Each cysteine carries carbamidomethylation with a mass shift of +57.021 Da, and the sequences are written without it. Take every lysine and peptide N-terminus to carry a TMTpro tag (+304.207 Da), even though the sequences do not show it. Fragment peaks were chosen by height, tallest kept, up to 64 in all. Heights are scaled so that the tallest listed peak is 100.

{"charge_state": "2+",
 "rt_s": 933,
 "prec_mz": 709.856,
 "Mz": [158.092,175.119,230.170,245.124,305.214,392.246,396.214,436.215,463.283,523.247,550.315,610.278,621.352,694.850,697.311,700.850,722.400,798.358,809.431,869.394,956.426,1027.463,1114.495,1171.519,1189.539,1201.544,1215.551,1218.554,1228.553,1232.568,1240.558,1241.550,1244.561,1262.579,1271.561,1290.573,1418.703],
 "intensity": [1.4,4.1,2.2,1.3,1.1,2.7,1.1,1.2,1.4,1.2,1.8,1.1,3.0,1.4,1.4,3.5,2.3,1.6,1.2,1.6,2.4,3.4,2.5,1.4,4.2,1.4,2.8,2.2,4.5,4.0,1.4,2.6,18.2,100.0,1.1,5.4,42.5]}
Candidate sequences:
  SASATSSSSSSR	almost certain
PTMs: only the fixed ones
Elemental formula: C48[13C]7H96N16[15N]2O25
Explained intensity: 34%
Backbone bonds with an ion: 9 of 11
Protein: Cyclin-dependent kinase 13 (Cdk13, Q69ZA1)
Protein positions: 260-271
Protein's organism: Mus musculus
Neutral mass: 1417.697 Da
Residues whose order the peaks leave open: none
Annotation: [(175.119, "y1"), (436.215, "y4"), (523.247, "y5"), (610.278, "y6"), (697.311, "y7"), (798.358, "y8"), (869.394, "y9"), (956.426, "y10"), (1027.463, "y11"), (392.246, "b1"), (463.283, "b2"), (550.315, "b3"), (621.352, "b4"), (722.400, "b5"), (809.431, "b6"), (158.092, "y1-NH3"), (245.124, "y2-NH3"), (700.850, "precursor-H2O 2+"), (1418.703, "precursor"), (305.214, "intact tag")]

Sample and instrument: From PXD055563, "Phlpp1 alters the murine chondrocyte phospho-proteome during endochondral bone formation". Derived from Mus musculus. The protein sample was treated with trypsin for digestion. Mass spectrometer used: Orbitrap Fusion Lumos.